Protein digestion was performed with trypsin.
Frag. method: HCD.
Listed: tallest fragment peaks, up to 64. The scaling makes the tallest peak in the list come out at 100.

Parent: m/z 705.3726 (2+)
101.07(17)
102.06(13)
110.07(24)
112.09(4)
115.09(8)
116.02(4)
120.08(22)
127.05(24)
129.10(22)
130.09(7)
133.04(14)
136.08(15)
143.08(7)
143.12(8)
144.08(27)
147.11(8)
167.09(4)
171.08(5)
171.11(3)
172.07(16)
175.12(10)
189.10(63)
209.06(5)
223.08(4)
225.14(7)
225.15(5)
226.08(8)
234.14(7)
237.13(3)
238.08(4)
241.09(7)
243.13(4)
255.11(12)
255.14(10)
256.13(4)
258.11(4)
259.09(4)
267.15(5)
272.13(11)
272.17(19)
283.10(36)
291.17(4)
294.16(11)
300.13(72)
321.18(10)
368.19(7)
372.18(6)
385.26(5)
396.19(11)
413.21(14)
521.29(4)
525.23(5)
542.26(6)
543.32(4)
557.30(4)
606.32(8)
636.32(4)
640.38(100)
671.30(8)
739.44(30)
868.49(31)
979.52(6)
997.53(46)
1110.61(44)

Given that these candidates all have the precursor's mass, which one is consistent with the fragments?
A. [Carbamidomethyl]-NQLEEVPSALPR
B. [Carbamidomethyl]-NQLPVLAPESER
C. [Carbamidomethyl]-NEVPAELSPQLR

A

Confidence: 85%
Assignments: {"imm(Q)": 101.07, "imm(E)": 102.06, "imm(R-NH3)": 112.09, "a1+": 144.08, "b1+": 172.07, "y1+": 175.12, "LE internal": 243.13, "y2-NH3+": 255.14, "PSA internal": 256.13, "EE internal": 259.09, "a2+": 272.13, "y2+": 272.17, "b2-NH3+": 283.10, "b2+": 300.13, "LEE internal": 372.18, "y3+": 385.26, "b3-NH3+": 396.19, "b3+": 413.21, "b4-NH3+": 525.23, "b4+": 542.26, "y5+": 543.32, "y6+": 640.38, "b5+": 671.30, "y7+": 739.44, "y8+": 868.49, "y9-H2O+": 979.52, "y9+": 997.53, "y10+": 1110.61}